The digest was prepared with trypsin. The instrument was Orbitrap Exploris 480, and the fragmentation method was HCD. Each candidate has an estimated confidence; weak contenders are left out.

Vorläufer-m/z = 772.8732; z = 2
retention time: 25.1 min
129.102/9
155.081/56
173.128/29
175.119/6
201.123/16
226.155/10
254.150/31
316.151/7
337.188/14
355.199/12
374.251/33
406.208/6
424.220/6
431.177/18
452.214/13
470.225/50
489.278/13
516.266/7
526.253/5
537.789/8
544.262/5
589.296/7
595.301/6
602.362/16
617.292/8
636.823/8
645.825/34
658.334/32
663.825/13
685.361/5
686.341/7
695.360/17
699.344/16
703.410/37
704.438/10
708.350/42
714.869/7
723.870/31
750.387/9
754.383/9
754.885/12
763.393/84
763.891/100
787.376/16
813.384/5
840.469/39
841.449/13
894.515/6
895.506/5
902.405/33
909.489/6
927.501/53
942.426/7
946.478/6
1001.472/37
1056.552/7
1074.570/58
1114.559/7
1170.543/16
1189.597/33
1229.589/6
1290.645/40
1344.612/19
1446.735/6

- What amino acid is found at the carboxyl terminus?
  Arginine, R.

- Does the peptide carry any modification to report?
  None to report.

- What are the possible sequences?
  TVDDIVDEPGMTPR
Est. probability: 0.90

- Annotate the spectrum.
  - 173.128: a2
- 175.119: y1
- 201.123: b2
- 316.151: b3
- 431.177: b4
- 516.266: a5
- 526.253: b5-H2O
- 544.262: b5
- 658.334: y6
- 787.376: y7
- 902.405: y8
- 1001.472: y9
- 1114.559: y10
- 1229.589: y11
- 1344.612: y12

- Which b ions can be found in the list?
  b2, b3, b4 and b5.

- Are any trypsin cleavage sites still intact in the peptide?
  Zero.

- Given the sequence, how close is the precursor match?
  The expected m/z is 772.8667, making the error +8.4 ppm.

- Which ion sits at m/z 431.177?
  m/z 431.177 corresponds to b4, i.e. the first 4 residues (TVDD), charge 1+.